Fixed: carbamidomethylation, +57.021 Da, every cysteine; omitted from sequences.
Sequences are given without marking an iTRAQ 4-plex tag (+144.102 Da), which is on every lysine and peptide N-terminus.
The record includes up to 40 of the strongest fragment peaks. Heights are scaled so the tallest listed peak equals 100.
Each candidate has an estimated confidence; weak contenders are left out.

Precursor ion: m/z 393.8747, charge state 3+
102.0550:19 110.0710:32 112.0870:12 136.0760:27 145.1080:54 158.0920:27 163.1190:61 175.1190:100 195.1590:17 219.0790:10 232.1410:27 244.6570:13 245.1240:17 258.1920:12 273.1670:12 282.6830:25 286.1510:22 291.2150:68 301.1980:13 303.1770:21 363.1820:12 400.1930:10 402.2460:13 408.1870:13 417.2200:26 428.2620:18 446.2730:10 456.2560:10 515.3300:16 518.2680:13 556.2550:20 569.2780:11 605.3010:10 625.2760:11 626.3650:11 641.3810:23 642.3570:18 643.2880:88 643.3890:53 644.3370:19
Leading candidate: LTSESTNQR
Estimated probability: 99%
Mods: only the fixed ones
Elemental formula: C44[13C]3H82N15[15N]O19
Precursor error: +0.8 ppm
Intensity explained: 38%
Bonds covered: 7 of 8
Source protein: Transmembrane emp24 domain-containing protein 4 (Tmed4, Q8R1V4)
Taxon: Mus musculus
Precursor neutral mass: 1178.602 Da
Assigned peaks:
102.0550 19 Imm-E
110.0710 32 ?
112.0870 12 Imm-R-NH3
136.0760 27 ?
145.1080 54 intact tag
158.0920 27 y1-NH3
163.1190 61 ?
175.1190 100 y1
195.1590 17 ?
219.0790 10 ?
232.1410 27 ?
244.6570 13 ?
245.1240 17 ?
258.1920 12 b1
273.1670 12 ?
282.6830 25 ?
286.1510 22 y2-NH3
291.2150 68 ?
301.1980 13 ?
303.1770 21 y2
363.1820 12 ?
400.1930 10 y3-NH3
402.2460 13 ?
408.1870 13 ?
417.2200 26 y3
428.2620 18 b3-H2O
446.2730 10 b3
456.2560 10 ?
515.3300 16 ?
518.2680 13 y4
556.2550 20 ?
569.2780 11 ?
605.3010 10 y5
625.2760 11 ?
626.3650 11 ?
641.3810 23 ?
642.3570 18 ?
643.2880 88 ?
643.3890 53 ?
644.3370 19 b5-H2O

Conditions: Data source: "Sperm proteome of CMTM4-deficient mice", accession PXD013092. The origin of the sample is Mus musculus. The sample: material: sperm; itraq mix: Cmtm4 knockout and wild type. Digestion: trypsin. Instrument for these spectra: Q Exactive.